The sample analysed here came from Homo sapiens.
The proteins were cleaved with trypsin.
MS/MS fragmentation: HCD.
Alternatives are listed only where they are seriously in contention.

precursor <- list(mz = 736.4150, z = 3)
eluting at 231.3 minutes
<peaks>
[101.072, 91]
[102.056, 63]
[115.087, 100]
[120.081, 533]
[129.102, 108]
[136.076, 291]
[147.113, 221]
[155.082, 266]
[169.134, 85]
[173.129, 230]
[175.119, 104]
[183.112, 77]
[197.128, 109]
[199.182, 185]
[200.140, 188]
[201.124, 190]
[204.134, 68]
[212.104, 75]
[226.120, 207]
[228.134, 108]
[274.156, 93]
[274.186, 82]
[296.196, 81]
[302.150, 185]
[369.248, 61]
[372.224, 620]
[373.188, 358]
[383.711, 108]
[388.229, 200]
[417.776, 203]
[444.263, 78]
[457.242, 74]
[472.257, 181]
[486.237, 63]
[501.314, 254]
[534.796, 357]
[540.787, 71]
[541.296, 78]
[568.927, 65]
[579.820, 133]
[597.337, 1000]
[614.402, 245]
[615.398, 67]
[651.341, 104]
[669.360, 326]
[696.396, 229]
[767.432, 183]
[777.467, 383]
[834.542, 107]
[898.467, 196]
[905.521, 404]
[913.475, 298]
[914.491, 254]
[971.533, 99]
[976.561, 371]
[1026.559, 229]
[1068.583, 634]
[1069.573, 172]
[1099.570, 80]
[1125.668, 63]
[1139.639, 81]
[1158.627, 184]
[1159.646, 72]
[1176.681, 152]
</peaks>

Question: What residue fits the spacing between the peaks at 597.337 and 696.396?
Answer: The match is valine (V): gap 99.059, residue mass 99.068.

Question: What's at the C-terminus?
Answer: Lysine [K].

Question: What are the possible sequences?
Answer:
  PAGITTGAPFLLPGFAVPQPAGK [0.99]

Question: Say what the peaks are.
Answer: [(597.337, "y6+"), (1068.583, "y11+"), (372.224, "y4+"), (120.081, "immonium F"), (373.188, "int GAPF"), (534.796, "y11++"), (669.360, "b8+"), (913.475, "b10+"), (155.082, "int PG"), (696.396, "y7+"), (1026.559, "b11+"), (147.113, "y1+"), (226.120, "b3+"), (302.150, "int PGF"), (767.432, "y8+"), (472.257, "int PGFAV"), (197.128, "int VP"), (129.102, "y1-H2O+"), (651.341, "b8-H2O+"), (971.533, "y10+"), (101.072, "immonium Q"), (169.134, "int VP-CO"), (1139.639, "b12+"), (541.296, "b6+"), (204.134, "y2+")]